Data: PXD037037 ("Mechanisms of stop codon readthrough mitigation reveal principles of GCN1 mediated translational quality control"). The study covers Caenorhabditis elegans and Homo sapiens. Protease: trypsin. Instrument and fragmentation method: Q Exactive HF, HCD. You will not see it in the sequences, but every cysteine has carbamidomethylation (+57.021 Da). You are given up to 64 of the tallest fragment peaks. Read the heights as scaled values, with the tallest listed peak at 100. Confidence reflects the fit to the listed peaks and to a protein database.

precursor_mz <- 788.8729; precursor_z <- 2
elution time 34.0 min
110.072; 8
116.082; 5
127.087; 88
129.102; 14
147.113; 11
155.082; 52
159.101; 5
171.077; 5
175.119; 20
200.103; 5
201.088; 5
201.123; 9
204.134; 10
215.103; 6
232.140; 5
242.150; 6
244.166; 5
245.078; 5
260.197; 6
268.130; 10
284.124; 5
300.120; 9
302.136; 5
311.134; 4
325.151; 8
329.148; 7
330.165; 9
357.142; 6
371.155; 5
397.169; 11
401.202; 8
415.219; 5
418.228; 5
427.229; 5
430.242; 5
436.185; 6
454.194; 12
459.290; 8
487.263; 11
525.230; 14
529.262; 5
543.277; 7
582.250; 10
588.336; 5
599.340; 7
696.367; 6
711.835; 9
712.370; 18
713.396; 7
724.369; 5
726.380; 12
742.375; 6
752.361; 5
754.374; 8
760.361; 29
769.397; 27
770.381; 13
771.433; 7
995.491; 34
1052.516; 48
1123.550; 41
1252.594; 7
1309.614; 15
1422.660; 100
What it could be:
1. GPP(+15.99)GEAGPEGPQGPTGR | 0.90
Modifications: oxidation on P3; Chemical formula: C65H101N21O25; Monoisotopic mass: 1575.7277 Da; Backbone bonds with an ion: 13 of 16; Protein: Cuticle collagen rol-6 (rol-6, P20784); Protein positions: 267-283; Order not fixed by the main ion series: P8-E9, P11-Q12, P14-T15
Ion assignments: 127.087 [a2+]; 155.082 [b2+]; 171.077 [int(P(+15.99)G)]; 175.119 [y1+]; 201.088 [int(EA)]; 232.140 [y2+]; 268.130 [b3+]; 284.124 [int(GPE)]; 300.120 [int(P(+15.99)GE)]; 325.151 [b4+]; 371.155 [int(P(+15.99)GEA)]; 397.169 [int(PP(+15.99)GE)]; 430.242 [y4+]; 436.185 [b5-H2O+]; 454.194 [b5+]; 487.263 [y5+]; 525.230 [b6+]; 582.250 [b7+]; 711.835 [y15++]; 712.370 [y7+]; 760.361 [y16++]; 769.397 [y8+]; 995.491 [y10+]; 1052.516 [y11+]; 1123.550 [y12+]; 1252.594 [y13+]; 1309.614 [y14+]; 1422.660 [y15+]